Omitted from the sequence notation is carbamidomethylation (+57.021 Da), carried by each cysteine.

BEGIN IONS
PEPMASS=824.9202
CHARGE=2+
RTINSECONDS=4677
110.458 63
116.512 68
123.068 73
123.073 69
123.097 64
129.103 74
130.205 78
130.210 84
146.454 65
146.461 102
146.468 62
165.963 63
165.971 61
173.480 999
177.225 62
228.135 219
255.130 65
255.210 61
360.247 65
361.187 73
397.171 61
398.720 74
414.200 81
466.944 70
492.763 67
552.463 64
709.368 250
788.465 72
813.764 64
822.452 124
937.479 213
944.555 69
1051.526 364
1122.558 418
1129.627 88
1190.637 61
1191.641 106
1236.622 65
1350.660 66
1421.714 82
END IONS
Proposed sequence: LNADLANDLGNLYSR (99%)
Modified residues: none
Monoisotopic mass: 1647.8216 Da
Precursor error: +2.5 ppm
Bond coverage: 8 of 14
Protein match: Methionine--tRNA ligase (metG, Q72AE2)
Species: Nitratidesulfovibrio vulgaris
Precursor neutral mass: 1647.826 Da
Fragment matches: 709.368 -> y6 | 822.452 -> y7 +L | 937.479 -> y8 +D | 1051.526 -> y9 +N | 1122.558 -> y10 +A | 1350.660 -> y12 +DL | 1421.714 -> y13 +A | 228.135 -> b2 +LN | 414.200 -> b4 +AD | 397.171 -> b4-NH3

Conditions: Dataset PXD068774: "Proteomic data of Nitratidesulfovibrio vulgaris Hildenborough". Taxonomy: Nitratidesulfovibrio vulgaris str. Hildenborough. Digestion was done with trypsin. Spectra were acquired by HCD fragmentation; the instrument was Orbitrap Fusion.